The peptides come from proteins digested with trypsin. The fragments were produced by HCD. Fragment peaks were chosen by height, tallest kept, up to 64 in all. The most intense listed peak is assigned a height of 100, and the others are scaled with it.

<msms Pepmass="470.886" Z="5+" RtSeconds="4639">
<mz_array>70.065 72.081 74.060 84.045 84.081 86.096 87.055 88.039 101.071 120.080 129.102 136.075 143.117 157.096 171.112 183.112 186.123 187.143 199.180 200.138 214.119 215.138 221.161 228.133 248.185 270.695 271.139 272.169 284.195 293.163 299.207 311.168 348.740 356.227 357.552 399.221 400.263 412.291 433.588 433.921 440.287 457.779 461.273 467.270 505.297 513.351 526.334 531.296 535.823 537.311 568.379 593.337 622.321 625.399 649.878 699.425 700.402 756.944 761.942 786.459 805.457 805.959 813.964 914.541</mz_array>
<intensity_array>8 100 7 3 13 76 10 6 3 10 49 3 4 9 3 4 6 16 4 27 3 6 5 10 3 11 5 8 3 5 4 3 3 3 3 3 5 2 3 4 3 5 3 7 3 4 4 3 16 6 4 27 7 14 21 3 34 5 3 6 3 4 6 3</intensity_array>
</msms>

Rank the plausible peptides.
GKLGLVGVNLTLDGVKSWLKPR - 0.99

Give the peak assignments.
70.065 → imm P
72.081 → imm V
74.060 → imm T
84.081 → imm K-NH3
86.096 → imm L/I
87.055 → imm N
88.039 → imm D
129.102 → int. VG-CO
143.117 → int. LG-CO
157.096 → int. VG
171.112 → int. LG
186.123 → b2+
187.143 → int. LT-CO
200.138 → int. NL-CO
214.119 → int. VN
215.138 → int. LT
228.133 → int. NL
271.139 → int. GVN
272.169 → y2+
284.195 → int. LGL
299.207 → b3+
356.227 → b4+
357.552 → y9+++
400.263 → y3+
412.291 → int. KLGL
433.588 → y11+++
433.921 → y11+++ isotope
457.779 → y7++
467.270 → y12+++
513.351 → y4+
535.823 → y9++
568.379 → b6+
593.337 → y10++
625.399 → b7+
649.878 → y11++
699.425 → y5+
700.402 → y12++
756.944 → y13++
786.459 → y6+
805.457 → y14-NH3++
805.959 → y14-NH3++ isotope
813.964 → y14++

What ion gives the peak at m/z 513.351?
The signal at m/z 513.351 corresponds to y4+, namely the last 4 residues (LKPR), charge 1+.

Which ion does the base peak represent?
The ion observed at m/z 72.081 is imm V. It represents the immonium ion of valine.